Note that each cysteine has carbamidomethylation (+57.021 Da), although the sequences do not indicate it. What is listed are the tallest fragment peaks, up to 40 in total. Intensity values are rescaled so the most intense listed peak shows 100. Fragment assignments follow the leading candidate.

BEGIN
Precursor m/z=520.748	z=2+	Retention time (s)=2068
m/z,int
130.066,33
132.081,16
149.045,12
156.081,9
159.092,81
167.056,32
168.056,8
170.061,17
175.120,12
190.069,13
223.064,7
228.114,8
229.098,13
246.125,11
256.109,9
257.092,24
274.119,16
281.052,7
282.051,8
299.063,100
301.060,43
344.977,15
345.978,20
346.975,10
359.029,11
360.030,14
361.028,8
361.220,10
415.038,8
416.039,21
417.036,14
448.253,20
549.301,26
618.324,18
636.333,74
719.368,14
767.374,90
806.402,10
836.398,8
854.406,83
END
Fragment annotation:
immonium W 159.092
y1 175.120
a2 246.125
b2-H2O 256.109
b2 274.119
y3 361.220
y4 448.253
y5 549.301
y6-H2O 618.324
y6 636.333
y7 767.374
y8-H2O 836.398
y8 854.406
Putative peptide: WSMSTSSVR
Assignment confidence: 0.99
Competing matches: none found
Modified residues: none
Formula: C43H69N13O15S
Calculated monoisotopic mass: 1039.4757 Da
Explained intensity: 48%
Cleavages seen: 7 of 8
Organism: Homo sapiens
Order not shown by the fragments: S7-V8

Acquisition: Source organism: Homo sapiens. Peptide fragmentation: HCD.